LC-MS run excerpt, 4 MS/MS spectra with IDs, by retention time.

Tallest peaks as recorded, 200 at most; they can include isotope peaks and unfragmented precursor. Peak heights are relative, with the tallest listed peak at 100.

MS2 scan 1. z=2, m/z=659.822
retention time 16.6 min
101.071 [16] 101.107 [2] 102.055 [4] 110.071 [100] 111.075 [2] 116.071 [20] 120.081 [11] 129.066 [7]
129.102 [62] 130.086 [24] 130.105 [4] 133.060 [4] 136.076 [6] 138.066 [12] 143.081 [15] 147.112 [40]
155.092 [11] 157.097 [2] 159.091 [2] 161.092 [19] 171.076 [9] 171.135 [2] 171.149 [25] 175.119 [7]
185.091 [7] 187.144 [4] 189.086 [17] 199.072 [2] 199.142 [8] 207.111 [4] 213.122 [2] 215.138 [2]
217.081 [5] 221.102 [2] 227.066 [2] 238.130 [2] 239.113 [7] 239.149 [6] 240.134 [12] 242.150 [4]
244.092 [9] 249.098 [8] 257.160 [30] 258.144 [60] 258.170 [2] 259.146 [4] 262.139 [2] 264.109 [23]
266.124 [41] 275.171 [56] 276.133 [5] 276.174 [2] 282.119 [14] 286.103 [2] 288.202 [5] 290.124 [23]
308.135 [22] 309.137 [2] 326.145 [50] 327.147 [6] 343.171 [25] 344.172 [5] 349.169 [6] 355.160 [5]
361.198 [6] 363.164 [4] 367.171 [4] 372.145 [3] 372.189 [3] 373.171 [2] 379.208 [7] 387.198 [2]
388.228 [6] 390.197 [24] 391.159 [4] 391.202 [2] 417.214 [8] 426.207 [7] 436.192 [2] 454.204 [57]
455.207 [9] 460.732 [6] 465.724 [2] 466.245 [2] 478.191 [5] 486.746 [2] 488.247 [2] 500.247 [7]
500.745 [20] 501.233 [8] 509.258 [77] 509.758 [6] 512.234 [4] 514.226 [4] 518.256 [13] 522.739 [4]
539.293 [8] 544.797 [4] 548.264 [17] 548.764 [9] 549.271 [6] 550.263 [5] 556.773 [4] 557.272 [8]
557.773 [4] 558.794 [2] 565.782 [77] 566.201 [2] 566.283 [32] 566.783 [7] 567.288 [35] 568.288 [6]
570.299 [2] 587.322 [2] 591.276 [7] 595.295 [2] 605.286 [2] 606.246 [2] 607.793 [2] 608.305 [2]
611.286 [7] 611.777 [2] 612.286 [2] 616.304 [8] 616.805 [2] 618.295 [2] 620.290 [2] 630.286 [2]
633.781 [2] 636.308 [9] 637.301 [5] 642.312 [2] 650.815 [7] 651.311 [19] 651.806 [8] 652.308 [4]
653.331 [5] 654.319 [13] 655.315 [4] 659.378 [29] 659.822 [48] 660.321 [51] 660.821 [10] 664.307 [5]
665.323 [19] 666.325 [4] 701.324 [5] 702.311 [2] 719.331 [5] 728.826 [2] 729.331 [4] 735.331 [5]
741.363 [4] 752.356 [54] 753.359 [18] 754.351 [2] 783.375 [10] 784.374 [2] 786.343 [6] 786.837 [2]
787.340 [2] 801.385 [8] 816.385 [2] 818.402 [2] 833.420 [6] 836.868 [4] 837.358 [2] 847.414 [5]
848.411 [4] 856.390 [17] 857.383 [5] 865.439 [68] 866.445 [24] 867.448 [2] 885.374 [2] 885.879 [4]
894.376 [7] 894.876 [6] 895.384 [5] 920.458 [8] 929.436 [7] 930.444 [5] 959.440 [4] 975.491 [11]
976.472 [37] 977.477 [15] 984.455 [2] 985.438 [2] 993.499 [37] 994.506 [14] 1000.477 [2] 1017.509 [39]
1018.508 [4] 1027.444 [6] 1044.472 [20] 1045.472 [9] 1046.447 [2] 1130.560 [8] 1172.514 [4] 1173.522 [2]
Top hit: STHQLSFQDQK - confident, 99%
PTMs: none
Peaks accounted for: immonium H = 110.071, y9^2 = 565.782, y7 = 865.439, y1-18 = 129.102, y2-17 = 258.144, b4 = 454.204, y2 = 275.171, y6 = 752.356, prec^2 13C = 660.321, b3 = 326.145, prec^2 = 659.822, internal HQ = 266.124, y1 = 147.112, y8-17 = 976.472, y8 = 993.499, b5 = 567.288, y9^2 13C = 566.283, y2-18 = 257.160, y1-17 = 130.086, y3 = 390.197, y7 13C = 866.445, b3-18 = 308.135, b9 = 1044.472, y5 = 665.323, prec-17^2 = 651.311, a2 = 161.092, y6 13C = 753.359, b2 = 189.086, immonium Q = 101.071, y8-17 13C = 977.477, y8 13C = 994.506, b6 = 654.319, y4 = 518.256, y8-18 = 975.491, immonium F = 120.081, prec^2 13C2 = 660.821, b7-18 = 783.375, internal QD = 244.092, b6-18 = 636.308, b9 13C = 1045.472, b2-18 = 171.076, b4 13C = 455.207, b7 = 801.385, y9-17^2 = 557.272, prec-17^2 13C = 651.806, a5 = 539.293, y4-17 = 501.233, y10^2 = 616.304, y9 = 1130.560, y9^2 13C2 = 566.783, prec-18^2 = 650.815, internal HQL = 379.208, internal TH = 239.113, b8 = 929.436, y4-18 = 500.247, a4 = 426.207, b5 13C = 568.288, b9-17 = 1027.444, b3 13C = 327.147, y6-17 = 735.331, b5-17 = 550.263, internal FQ = 276.133, internal SFQD = 478.191, b8 13C = 930.444, y5 13C = 666.325, y2-17 13C = 259.146, y9-18^2 = 556.773, b9-17^2 = 514.226, y9-17^2 13C = 557.773, prec-17^2 13C2 = 652.308, y1-18 13C = 130.105, b9^2 = 522.739, internal FQD = 391.159, internal SFQ = 363.164, internal THQ = 367.171, internal QL = 242.150, y3-18 = 372.189, b4-18 = 436.192, immonium H 13C = 111.075, b3-18 13C = 309.137, y3 13C = 391.202, immonium K = 101.107, b7-18 13C = 784.374, internal HQ-28 = 238.130, y10-17^2 = 607.793, internal TH-18 = 221.102, y10^2 13C = 616.805, y8-18^2 = 488.247, y7 13C2 = 867.448, y2 13C = 276.174, y3-17 = 373.171

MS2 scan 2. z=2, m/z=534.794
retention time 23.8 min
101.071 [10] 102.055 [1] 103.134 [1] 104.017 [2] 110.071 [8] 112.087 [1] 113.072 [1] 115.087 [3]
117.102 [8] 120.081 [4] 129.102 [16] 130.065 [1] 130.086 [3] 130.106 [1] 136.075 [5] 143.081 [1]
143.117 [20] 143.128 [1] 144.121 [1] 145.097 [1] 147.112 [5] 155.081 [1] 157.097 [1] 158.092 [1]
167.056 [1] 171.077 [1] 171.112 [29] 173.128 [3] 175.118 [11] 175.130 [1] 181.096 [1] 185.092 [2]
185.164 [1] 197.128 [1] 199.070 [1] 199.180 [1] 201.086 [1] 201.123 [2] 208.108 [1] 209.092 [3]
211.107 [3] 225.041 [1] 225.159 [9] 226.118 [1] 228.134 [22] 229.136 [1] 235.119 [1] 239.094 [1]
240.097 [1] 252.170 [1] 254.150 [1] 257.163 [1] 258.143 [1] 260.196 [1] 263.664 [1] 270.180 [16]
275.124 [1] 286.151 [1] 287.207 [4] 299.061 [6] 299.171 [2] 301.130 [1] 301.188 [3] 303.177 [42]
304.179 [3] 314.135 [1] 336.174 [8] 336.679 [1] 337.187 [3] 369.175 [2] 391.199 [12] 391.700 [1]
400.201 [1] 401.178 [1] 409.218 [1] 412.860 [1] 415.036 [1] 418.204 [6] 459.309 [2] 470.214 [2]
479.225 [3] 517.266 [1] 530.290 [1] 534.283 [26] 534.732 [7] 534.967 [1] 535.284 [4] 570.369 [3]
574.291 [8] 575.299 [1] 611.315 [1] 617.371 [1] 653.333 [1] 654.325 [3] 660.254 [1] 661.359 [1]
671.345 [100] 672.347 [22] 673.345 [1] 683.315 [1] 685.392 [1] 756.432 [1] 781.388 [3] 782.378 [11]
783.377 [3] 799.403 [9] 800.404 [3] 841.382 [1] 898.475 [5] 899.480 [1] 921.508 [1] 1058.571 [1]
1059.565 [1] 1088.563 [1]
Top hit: GLVQPGVDQR - confident, 99%
PTMs: none
Taxon: Homo sapiens
Peaks accounted for: y6 = 671.345, y2 = 303.177, b2 = 171.112, internal VQ = 228.134, y6 13C = 672.347, a2 = 143.117, b3 = 270.180, internal GV-28 = 129.102, y7-18^2 = 391.199, y1 = 175.118, y7-17 = 782.378, immonium Q = 101.071, y7 = 799.403, y5 = 574.291, y6^2 = 336.174, y3 = 418.204, y8 = 898.475, y7 13C = 800.404, y7-18 = 781.388, y2 13C = 304.179, y7-17 13C = 783.377, y6-17 = 654.325, internal PGVD = 369.175, y2-17 = 286.151, internal PG = 155.081, y6 13C2 = 673.345, y3-17 = 401.178, y4 = 517.266, y7-18^2 13C = 391.700, y5 13C = 575.299, y6^2 13C = 336.679, b3-18 = 252.170, internal VQ 13C = 229.136, immonium R-17 = 112.087, internal GV-28 13C = 130.106, internal GV = 157.097, y8 13C = 899.480, y1-17 = 158.092, y7^2 = 400.201, internal QP = 226.118, y6-18 = 653.333, a2 13C = 144.121, internal PGV = 254.150

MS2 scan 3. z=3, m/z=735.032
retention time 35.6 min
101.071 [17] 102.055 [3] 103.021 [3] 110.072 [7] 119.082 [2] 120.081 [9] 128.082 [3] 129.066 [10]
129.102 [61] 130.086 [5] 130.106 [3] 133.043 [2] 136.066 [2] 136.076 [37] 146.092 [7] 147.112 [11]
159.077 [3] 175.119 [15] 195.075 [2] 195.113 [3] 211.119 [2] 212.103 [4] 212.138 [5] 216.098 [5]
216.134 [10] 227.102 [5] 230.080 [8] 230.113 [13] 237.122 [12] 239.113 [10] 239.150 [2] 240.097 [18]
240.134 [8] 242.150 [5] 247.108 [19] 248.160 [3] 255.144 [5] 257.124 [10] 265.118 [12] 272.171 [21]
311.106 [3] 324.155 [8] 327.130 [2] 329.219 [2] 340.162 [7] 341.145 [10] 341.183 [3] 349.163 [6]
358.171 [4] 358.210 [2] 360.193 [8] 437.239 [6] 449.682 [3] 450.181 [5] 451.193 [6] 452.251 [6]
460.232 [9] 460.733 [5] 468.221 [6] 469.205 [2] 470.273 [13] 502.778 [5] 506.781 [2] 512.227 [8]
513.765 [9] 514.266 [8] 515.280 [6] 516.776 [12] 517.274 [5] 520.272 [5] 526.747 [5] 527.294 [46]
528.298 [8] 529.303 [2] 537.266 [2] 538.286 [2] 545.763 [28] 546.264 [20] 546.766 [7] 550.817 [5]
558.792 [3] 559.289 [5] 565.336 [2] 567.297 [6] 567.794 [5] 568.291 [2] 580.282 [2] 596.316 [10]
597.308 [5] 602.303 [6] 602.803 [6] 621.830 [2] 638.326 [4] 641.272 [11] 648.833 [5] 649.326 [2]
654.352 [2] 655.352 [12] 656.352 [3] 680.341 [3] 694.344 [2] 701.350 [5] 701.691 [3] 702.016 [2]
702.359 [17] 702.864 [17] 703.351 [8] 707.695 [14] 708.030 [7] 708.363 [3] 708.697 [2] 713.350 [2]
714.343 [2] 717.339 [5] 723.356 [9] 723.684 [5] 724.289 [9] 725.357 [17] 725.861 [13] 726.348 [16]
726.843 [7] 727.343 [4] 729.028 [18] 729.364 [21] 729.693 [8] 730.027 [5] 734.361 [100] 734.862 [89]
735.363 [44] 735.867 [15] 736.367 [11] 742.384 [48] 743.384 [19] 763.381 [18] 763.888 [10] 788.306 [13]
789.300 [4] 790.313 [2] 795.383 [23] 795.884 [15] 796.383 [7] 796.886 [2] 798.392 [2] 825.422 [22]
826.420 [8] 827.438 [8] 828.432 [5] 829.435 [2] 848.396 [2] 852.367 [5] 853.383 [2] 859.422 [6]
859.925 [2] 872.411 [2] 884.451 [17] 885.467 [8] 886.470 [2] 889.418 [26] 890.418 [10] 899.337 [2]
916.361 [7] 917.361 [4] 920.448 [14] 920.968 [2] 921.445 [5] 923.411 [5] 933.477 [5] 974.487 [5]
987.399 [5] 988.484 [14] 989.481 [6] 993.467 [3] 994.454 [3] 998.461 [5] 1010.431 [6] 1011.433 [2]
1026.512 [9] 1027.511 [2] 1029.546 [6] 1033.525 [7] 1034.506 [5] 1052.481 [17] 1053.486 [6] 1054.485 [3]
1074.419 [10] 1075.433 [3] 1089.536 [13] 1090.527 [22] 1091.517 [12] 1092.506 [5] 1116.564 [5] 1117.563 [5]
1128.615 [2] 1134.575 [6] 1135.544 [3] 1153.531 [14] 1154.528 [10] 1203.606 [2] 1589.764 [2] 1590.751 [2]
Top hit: QQTQKPPEITYM[Oxidation]SQGPTPR - confident, 99%
PTMs: oxidation on M12
Peaks accounted for: y7 = 742.384, y5 = 527.294, immonium Y = 136.076, y8 = 889.418, y14^2 = 795.383, y8-64 = 825.422, prec-18^3 13C = 729.364, y2 = 272.171, internal TY-18 = 247.108, y7 13C = 743.384, prec-18^3 = 729.028, y14-64^2 = 763.381, b2-17 = 240.097, y9 = 1052.481, y7-17 = 725.357, a1 = 101.071, y14^2 13C = 795.884, y1 = 175.119, y9-64 = 988.484, y10 = 1153.531, b8-17 = 920.448, internal QT = 230.113, y4 = 470.273, y10-64 = 1089.536, internal TY = 265.118, internal TY-28 = 237.122, y6 = 655.352, b9-18^2 = 516.776, y8 13C = 890.418, y14-64^2 13C = 763.888, b5-18 = 596.316, b2 = 257.124, b3-17 = 341.145, b2-18 = 239.113, y10 13C = 1154.528, b8-18^2 = 460.232, y8-64 13C = 826.420, y5 13C = 528.298, y15-64^2 = 827.438, internal PPE = 324.155, prec-18^3 13C2 = 729.693, b9-17 = 1033.525, b3-18 = 340.162, y14^2 13C2 = 796.383, internal KPPE = 452.251, y9-64 13C = 989.481, internal PPEI = 437.239, y15^2 = 859.422, b10-18^2 = 567.297, y9 13C = 1053.486, b10-17 = 1134.575, b4-18 = 468.221, prec-18^3 13C3 = 730.027, b8-17 13C = 921.445, b11-18^2 = 648.833, internal PPEITY = 701.350, b8-18^2 13C = 460.733, b9-18^2 13C = 517.274, b10-18^2 13C = 567.794, internal PE = 227.102, y2-17 = 255.144, y9^2 = 526.747, internal SQ = 216.098, b3 = 358.171, internal QT-18 = 212.103, y6-17 = 638.326, y6 13C = 656.352, internal YM[Oxidation] = 311.106, immonium E = 102.055, y9 13C2 = 1054.485, internal PP = 195.113, y14 = 1589.764, y5 13C2 = 529.303, b11-17^2 = 649.326, internal TQK = 358.210, b10-18^2 13C2 = 568.291, internal PPEIT = 538.286, b4-17 = 469.205, y15^2 13C = 859.925, y14^2 13C3 = 796.886, b6-17 = 694.344

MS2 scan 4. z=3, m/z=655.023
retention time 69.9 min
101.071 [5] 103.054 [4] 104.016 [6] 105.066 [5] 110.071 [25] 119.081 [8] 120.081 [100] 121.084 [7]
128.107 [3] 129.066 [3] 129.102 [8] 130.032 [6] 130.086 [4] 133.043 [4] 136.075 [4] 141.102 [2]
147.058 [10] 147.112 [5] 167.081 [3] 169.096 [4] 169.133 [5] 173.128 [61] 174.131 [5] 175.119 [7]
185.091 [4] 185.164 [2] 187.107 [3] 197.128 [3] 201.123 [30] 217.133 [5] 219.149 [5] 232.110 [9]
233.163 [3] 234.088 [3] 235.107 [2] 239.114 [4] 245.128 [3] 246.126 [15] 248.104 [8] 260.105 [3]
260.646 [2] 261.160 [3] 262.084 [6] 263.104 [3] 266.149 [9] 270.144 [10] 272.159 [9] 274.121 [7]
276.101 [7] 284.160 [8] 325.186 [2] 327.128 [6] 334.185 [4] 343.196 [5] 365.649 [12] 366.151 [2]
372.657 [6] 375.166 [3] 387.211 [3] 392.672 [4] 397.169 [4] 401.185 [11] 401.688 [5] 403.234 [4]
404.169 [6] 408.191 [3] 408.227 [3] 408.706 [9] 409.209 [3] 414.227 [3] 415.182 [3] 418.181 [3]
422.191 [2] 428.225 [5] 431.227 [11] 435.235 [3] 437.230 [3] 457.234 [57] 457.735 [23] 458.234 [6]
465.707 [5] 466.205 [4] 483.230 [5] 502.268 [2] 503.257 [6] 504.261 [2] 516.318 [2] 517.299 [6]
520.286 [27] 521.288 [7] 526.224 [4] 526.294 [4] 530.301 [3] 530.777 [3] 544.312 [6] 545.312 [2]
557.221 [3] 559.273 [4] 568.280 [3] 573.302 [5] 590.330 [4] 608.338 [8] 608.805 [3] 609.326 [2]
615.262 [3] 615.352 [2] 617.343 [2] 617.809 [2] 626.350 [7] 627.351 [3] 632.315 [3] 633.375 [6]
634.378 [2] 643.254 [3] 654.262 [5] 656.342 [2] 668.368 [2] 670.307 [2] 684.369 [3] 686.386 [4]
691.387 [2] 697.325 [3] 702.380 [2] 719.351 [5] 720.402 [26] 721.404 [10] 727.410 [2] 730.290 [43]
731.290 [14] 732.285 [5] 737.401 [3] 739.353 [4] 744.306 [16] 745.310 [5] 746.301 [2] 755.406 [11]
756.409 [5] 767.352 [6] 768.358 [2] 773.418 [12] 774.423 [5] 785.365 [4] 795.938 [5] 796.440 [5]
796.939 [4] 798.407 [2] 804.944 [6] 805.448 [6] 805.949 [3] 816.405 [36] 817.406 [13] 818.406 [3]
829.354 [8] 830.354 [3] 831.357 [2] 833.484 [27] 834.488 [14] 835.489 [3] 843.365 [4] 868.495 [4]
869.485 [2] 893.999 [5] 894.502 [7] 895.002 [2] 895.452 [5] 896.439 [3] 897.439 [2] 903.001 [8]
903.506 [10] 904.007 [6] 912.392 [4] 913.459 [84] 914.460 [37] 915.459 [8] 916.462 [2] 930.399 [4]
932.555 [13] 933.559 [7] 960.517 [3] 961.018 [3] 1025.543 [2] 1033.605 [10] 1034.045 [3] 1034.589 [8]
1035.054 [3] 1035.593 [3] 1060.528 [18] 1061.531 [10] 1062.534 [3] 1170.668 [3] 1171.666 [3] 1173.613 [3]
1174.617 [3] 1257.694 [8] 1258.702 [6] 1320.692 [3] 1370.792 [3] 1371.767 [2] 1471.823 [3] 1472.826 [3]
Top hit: [Carbamyl]-DPVHTISHTVISLPTFR - fairly confident, 90%
PTMs: carbamylation on the N-terminus
Taxon: Homo sapiens
Peaks accounted for: immonium F = 120.081, y4 = 520.286, y7 = 833.484, y6 = 720.402, immonium H = 110.071, y7 13C = 834.488, y8 = 932.555, y6 13C = 721.404, y16^2 13C = 903.506, y9 = 1033.605, y11 = 1257.694, y16^2 = 903.001, y4 13C = 521.288, immonium F 13C = 121.084, y1 = 175.119, y16-17^2 = 894.502, y8 13C = 933.559, y14^2 = 804.944, y14^2 13C = 805.448, y4-17 = 503.257, y11 13C = 1258.702, y9^2 = 517.299, y16^2 13C2 = 904.007, y5 = 633.375, y14-17^2 = 796.440, y14-18^2 = 795.938, y16-18^2 = 893.999, internal PVH = 334.185, y14-17^2 13C = 796.939, y10 = 1170.668, y7 13C2 = 835.489, y12 = 1370.792, y13 13C = 1472.826, y13 = 1471.823, y14^2 13C2 = 805.949, internal PVHT = 435.235, y10 13C = 1171.666, y4-18 = 502.268, y5 13C = 634.378, y5-18 = 615.352, y16-17^2 13C = 895.002, y13-18^2 = 727.410, y4^2 = 260.646, y4-17 13C = 504.261

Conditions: Biological source: Homo sapiens. Recorded for this sample: material: ejaculated spermatozoa. The experiment used HCD for fragmentation.